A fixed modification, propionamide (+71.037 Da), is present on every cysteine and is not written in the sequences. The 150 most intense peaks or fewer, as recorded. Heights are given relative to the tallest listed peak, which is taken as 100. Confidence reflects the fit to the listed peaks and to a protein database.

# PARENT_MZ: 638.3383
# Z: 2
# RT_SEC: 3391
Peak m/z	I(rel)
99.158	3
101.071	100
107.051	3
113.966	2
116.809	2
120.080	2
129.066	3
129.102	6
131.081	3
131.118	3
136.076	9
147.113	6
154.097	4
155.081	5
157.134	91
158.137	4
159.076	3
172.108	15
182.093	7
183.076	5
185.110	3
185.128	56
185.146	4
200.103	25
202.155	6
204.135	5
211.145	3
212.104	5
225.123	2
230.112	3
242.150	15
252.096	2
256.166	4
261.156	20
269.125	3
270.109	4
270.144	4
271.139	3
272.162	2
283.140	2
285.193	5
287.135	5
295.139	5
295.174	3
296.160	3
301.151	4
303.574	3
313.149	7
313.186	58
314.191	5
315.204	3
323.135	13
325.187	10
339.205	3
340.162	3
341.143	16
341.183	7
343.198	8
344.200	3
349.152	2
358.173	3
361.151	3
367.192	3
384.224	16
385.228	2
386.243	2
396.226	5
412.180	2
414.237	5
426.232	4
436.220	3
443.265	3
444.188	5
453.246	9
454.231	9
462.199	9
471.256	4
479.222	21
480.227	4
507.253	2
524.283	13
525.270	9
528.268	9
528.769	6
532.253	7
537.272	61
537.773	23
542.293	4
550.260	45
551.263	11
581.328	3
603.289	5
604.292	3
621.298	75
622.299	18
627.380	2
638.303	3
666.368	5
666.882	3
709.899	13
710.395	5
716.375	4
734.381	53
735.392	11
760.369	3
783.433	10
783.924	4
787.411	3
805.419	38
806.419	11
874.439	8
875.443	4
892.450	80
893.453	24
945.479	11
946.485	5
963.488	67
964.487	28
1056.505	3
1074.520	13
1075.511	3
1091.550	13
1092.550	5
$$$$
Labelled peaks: 101.071: Q immonium, 129.102: y1-H2O, 131.081: int. AS-CO, 147.113: y1, 157.134: a2, 158.137: a2 13C, 159.076: int. AS, 172.108: int. QA-CO, 185.128: b2, 200.103: int. QA, 204.135: y2, 212.104: int. ASA-H2O, 230.112: int. ASA, 242.150: int. LQ, 256.166: int. ALA, 261.156: y3, 269.125: int. QAS-H2O, 272.162: int. SAL, 285.193: a3, 287.135: int. QAS, 295.174: b3-H2O, 296.160: b3-NH3, 313.186: b3, 314.191: b3 13C, 343.198: int. ASAL, 344.200: int. ASAL 13C, 358.173: int. QASA, 361.151: int. AAW(+31.99), 384.224: b4, 385.228: b4 13C, 443.265: a5, 453.246: b5-H2O, 454.231: b5-NH3, 462.199: y4-NH3, 471.256: b5, 479.222: y4, 480.227: y4 13C, 524.283: b6-H2O, 525.270: b6-NH3, 537.272: y11-H2O 2+, 537.773: y11-H2O 2+ 13C, 542.293: b6, 550.260: y5, 551.263: y5 13C, 621.298: y6, 622.299: y6 13C, 734.381: y7, 805.419: y8, 806.419: y8 13C, 874.439: y9-H2O, 875.443: y9-H2O 13C, 892.450: y9, 893.453: y9 13C, 945.479: y10-H2O, 946.485: y10-H2O 13C, 963.488: y10, 964.487: y10 13C, 1074.520: y11-NH3, 1091.550: y11, 1092.550: y11 13C
Best candidate: ALQASALAAW(+31.99)GGK
Confidence in the match: 90%
Elemental formula: C56H90N16O18
Precursor error: +0.1 ppm
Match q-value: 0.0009

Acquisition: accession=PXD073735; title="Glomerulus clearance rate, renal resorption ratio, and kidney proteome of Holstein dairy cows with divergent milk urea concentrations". Biological source: Bos taurus. For digestion, trypsin was used. Instrument: Q Exactive HF.